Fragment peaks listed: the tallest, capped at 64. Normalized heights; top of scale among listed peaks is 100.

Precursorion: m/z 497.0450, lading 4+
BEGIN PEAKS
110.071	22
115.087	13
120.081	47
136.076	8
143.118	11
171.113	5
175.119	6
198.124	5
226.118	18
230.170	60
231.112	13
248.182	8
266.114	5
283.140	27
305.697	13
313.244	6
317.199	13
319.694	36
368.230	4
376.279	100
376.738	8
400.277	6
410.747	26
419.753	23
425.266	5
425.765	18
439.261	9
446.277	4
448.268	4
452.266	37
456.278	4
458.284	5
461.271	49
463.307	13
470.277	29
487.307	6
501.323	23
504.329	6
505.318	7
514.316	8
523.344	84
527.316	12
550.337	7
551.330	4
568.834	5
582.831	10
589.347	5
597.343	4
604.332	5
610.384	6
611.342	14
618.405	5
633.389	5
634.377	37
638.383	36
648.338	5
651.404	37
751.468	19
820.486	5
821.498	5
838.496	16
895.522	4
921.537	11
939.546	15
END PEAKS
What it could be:
  (tmt)-VATHLSTPQGLQFK(tmt) - 0.99
Elemental formula: C85[13C]8H151N21[15N]2O24
Calculated mass: 1984.1511 Da
Precursor mass error: -0.1 ppm
Share of listed intensity explained: 73%
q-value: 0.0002
Source protein: Tenascin-R (TNR, Q92752)
Location: 411-424
Measured neutral mass: 1984.151 Da
Residues the ladder does not order: V1-A2, P8-Q9
Identified fragments: y1+ (376.28), y2+ (523.34), y3+ (651.40), b2+ (400.28), b3+ (501.32), b4+ (638.38), b4++ (319.69), b5+ (751.47), b6+ (838.50), b6++ (419.75), b7+ (939.55), b7++ (470.28), b9++ (582.83), b10++ (611.34), y3-H2O+ (633.39), y3-NH3+ (634.38), b6-H2O+ (820.49), b6-H2O++ (410.75), b7-H2O+ (921.54), b7-H2O++ (461.27), a4+ (610.38), int GL-CO (143.12), int GL (171.11), int PQ-CO (198.12), int PQ (226.12), int PQG (283.14), Imm-H (110.07), Imm-F (120.08), cleaved tag (230.17)

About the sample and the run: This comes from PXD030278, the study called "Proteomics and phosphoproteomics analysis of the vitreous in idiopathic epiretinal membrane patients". The sample under study is from Homo sapiens. Sample conditions: material: vitreous humor. The peptides result from digestion with trypsin. These are HCD spectra acquired on Orbitrap Exploris 480.